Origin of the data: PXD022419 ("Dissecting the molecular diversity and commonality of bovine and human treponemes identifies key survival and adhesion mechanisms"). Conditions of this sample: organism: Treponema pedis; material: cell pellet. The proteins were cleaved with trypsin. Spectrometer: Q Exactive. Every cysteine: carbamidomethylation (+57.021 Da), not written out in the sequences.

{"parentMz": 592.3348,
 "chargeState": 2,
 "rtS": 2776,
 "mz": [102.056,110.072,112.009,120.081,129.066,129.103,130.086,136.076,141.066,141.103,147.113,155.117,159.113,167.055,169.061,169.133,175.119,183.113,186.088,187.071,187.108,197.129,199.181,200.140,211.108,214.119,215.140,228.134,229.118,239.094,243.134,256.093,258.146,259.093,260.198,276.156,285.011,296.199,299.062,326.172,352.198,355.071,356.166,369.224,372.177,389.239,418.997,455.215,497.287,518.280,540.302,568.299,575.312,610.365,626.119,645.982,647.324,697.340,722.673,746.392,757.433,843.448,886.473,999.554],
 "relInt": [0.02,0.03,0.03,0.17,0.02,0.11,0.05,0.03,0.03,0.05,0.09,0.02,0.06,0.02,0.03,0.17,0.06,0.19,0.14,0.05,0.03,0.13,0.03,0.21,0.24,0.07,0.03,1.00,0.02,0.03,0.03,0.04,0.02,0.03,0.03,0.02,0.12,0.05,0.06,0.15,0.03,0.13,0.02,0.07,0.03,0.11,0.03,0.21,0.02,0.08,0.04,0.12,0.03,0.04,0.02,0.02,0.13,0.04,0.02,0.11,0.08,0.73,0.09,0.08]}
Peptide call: LNIPVEELEK (0.99)
Modified residues: none | Chemical formula: C53H90N12O18 | Theoretical neutral mass: 1182.6496 Da | Matched intensity: 65% | Bonds covered: 8 of 9 | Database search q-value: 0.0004 | Source protein: Urocanate reductase (TPE_2237, S6A4S0) | Location: 461-470 | Measured neutral mass: 1182.655 Da
Fragment assignments:
- imm E, 102.056
- y1-H2O, 129.103
- y1-NH3, 130.086
- y1, 147.113
- internal-PV-CO, 169.133
- internal-PV, 197.129
- a2, 200.140
- b2-NH3, 211.108
- internal-EL-CO, 215.140
- b2, 228.134
- internal-VE, 229.118
- internal-EL, 243.134
- y2-H2O, 258.146
- internal-EE, 259.093
- y2, 276.156
- internal-PVE, 326.172
- internal-EEL, 372.177
- y3, 389.239
- internal-PVEE, 455.215
- y4, 518.280
- internal-PVEEL, 568.299
- y5, 647.324
- internal-PVEELE, 697.340
- y6, 746.392
- y7, 843.448